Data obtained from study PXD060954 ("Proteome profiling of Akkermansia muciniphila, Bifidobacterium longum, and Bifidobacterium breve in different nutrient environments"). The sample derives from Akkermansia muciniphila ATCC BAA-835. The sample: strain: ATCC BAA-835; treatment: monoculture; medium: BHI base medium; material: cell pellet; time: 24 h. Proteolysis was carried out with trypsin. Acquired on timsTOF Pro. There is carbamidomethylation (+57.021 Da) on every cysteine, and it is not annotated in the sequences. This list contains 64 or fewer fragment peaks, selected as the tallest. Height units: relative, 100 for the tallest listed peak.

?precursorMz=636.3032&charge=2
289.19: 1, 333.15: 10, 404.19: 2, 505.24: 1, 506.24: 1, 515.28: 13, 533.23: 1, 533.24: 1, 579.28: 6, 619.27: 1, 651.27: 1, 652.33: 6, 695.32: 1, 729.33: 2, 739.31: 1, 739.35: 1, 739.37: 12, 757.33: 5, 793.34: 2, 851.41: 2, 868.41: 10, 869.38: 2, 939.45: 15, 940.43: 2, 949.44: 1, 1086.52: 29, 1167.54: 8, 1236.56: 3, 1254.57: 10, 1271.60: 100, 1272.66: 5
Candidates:
* NAFAESHPEAAK	0.99
PTMs: none; Elemental formula: C55H82N16O19; Calculated monoisotopic mass: 1270.5942 Da; Cleavages seen: 8 of 11; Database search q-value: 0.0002; Protein's organism: Akkermansia muciniphila; Precursor neutral mass: 1270.592 Da; Specificity: one end was not made by the enzyme; Order not shown by the fragments: P8-E9, A10-K12
Annotation:
- y3, 289.19
- b3, 333.15
- b4, 404.19
- a5, 505.24
- y5, 515.28
- b5, 533.24
- y11^2+, 579.28
- y6, 652.33
- a7, 729.33
- b7-18, 739.31
- y7, 739.37
- b7, 757.33
- y8, 868.41
- y9, 939.45
- y10, 1086.52
- parent, 1271.60